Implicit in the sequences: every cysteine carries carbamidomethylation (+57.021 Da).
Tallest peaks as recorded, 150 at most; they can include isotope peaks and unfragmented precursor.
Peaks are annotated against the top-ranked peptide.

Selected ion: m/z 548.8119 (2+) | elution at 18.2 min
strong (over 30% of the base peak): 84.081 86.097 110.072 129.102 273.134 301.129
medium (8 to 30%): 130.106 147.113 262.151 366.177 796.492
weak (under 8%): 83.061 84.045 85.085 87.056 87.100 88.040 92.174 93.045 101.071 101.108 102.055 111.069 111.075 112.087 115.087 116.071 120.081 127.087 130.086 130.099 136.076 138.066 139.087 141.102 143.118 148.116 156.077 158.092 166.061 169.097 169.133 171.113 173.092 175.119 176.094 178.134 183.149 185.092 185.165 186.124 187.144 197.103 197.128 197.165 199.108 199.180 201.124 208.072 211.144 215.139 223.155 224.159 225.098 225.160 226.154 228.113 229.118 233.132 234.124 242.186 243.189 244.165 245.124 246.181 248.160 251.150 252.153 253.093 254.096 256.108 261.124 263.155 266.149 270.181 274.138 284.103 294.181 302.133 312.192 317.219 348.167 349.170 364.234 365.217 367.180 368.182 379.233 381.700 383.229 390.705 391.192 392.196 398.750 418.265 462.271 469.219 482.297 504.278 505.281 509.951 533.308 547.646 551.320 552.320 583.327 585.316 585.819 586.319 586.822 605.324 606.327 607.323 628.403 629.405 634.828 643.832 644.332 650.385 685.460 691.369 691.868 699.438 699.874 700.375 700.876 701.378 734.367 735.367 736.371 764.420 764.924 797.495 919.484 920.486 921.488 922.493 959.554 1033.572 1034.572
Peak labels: 147.113 (y1 +K) | 246.181 (y2 +V) | 317.219 (y3 +A) | 418.265 (y4 +T) | 628.403 (y6 +PL) | 699.438 (y7 +A) | 796.492 (y8 +P) | 398.750 (y8++) | 959.554 (y9 +Y) | 301.129 (b2 +HY) | 469.219 (b4 +PA) | 390.705 (b7++ +PLT) | 129.102 (y1-H2O) | 130.086 (y1-NH3) | 381.700 (b7-H2O++) | 273.134 (a2) | 141.102 (int(PA-CO)) | 143.118 (int(AV-CO)) | 169.097 (int(PA)) | 171.113 (int(AV)) | 173.092 (int(TA)) | 183.149 (int(PL-CO)) | 187.144 (int(LT-CO)) | 197.128 (int(LT-H2O)) | 211.144 (int(PL)) | 215.139 (int(LT)) | 261.124 (int(YP)) | 266.149 (int(PAP)) | 294.181 (int(PLT-H2O)) | 312.192 (int(PLT)) | 379.233 (int(PAPL)) | 383.229 (int(APLT)) | 482.297 (int(PLTAV)) | 551.320 (int(PAPLTA)) | 84.081 (immonium K-NH3) | 86.097 (immonium L/I) | 101.108 (immonium K) | 110.072 (immonium H) | 136.076 (immonium Y) | 85.085 (immonium K-NH3 isotope) | 87.100 (immonium L/I isotope) | 111.075 (immonium H isotope) | 130.106 (y1-H2O isotope) | 148.116 (y1 isotope) | 274.138 (a2 isotope) | 302.133 (b2 isotope) | 552.320 (int(PAPLTA) isotope) | 629.405 (y6 isotope) | 797.495 (y8 isotope)
Putative peptide: HYPAPLTAVK
Confidence in the match: very high, 99%
Next best: none
Modifications: none; Formula: C52H81N13O13; Calculated monoisotopic mass: 1095.6077 Da; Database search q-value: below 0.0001; Source protein: Fatty acid oxidation complex subunit alpha (fadB, B6EGU2); Protein positions: 247-256; Protein's organism: Aliivibrio salmonicida; Observed mass: 1095.609 Da

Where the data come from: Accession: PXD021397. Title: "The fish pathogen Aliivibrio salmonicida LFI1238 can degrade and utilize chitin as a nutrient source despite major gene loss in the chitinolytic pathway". The sample was prepared from Aliivibrio salmonicida LFI1238. The proteins underwent trypsin digestion. Mass spectrometer: Q Exactive. Fragmentation method: HCD.